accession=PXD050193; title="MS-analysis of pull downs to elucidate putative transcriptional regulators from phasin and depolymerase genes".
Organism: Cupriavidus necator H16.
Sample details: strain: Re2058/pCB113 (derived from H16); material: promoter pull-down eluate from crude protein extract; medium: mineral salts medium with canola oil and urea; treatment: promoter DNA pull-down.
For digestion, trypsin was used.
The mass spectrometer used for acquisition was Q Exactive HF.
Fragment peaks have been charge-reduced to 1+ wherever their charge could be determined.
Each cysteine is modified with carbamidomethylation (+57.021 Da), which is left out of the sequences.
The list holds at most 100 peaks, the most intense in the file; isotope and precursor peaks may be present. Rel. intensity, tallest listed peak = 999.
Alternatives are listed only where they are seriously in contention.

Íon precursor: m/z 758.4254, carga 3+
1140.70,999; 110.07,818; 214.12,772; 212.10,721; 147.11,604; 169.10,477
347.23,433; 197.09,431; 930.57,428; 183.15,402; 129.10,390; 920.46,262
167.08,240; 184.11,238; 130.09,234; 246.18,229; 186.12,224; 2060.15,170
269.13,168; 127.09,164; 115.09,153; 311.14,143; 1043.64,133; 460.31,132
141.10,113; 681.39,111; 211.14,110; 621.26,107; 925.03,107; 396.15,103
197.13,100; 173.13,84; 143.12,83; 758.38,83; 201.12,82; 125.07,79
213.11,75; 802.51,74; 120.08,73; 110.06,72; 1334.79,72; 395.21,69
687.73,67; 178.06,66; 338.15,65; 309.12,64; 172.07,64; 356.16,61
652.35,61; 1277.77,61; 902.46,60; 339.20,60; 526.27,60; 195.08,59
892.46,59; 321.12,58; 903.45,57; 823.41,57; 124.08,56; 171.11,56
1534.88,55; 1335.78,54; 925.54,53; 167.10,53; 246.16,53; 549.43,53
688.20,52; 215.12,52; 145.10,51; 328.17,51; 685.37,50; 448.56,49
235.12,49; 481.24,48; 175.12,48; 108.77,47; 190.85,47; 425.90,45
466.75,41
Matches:
#1 VNPNGSGISLGHPIGATGALITVK | 0.98
Molecular formula: C100H169N29O31 | Calculated mass: 2272.2539 Da | Explained intensity: 70% | Source protein: Beta-ketothiolase BktB (bktB, Q0KBP1) | Location: 339-362 | Measured neutral mass: 2272.254 Da
Fragment assignments: 110.07 -> imm(H), 129.10 -> y(1)-H2O, 130.09 -> y(1)-NH3, 143.12 -> GI-CO internal, 147.11 -> y(1), 171.11 -> GI internal, 172.07 -> NG internal, 173.13 -> IS-CO internal, 183.15 -> PI-CO internal, 184.11 -> NP-CO internal, 186.12 -> a(2), 197.09 -> b(2)-NH3, 201.12 -> IS internal, 211.14 -> PI internal, 212.10 -> NP internal, 213.11 -> NP internal isotope, 214.12 -> b(2), 215.12 -> b(2) isotope, 235.12 -> HP internal, 246.18 -> y(2), 269.13 -> PNG internal, 339.20 -> PIGA internal, 347.23 -> y(3), 356.16 -> PNGS internal, 395.21 -> SLGH internal, 460.31 -> y(4), 526.27 -> PNGSGI internal, 802.51 -> y(8), 925.03 -> y(20)++, 930.57 -> y(10), 1043.64 -> y(11), 1140.70 -> y(12), 1277.77 -> y(13), 1334.79 -> y(14), 1534.88 -> y(16), 2060.15 -> y(22)